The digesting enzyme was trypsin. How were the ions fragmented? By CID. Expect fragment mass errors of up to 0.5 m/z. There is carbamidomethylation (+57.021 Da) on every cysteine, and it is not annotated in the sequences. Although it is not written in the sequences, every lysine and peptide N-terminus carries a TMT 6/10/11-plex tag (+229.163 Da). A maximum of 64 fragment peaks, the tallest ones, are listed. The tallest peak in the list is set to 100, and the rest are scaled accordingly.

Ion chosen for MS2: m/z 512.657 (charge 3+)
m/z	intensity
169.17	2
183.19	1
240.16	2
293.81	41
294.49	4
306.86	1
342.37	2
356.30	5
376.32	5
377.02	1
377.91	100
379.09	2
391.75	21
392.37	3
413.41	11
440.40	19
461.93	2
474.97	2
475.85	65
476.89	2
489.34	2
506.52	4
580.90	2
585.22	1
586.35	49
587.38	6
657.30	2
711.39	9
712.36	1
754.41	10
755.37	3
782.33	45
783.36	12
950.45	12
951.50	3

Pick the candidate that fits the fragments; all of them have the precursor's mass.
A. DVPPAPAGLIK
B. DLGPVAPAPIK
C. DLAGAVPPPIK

B
Per candidate, the matched b and y ions number 2 for A, 11 for B and 9 for C.

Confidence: 99%
Marked peaks: [(377.91, "y5++"), (475.85, "b8++"), (586.35, "y3"), (782.33, "b6"), (293.81, "y3++"), (391.75, "b6++"), (440.40, "b7++"), (783.36, "b6 M+1"), (950.45, "b8"), (413.41, "y6++"), (754.41, "y5"), (711.39, "b5"), (587.38, "y3 M+1"), (356.30, "b5++"), (376.32, "y1"), (951.50, "b8 M+1"), (755.37, "y5 M+1"), (580.90, "b10++"), (657.30, "y4"), (489.34, "y2"), (712.36, "b5 M+1")]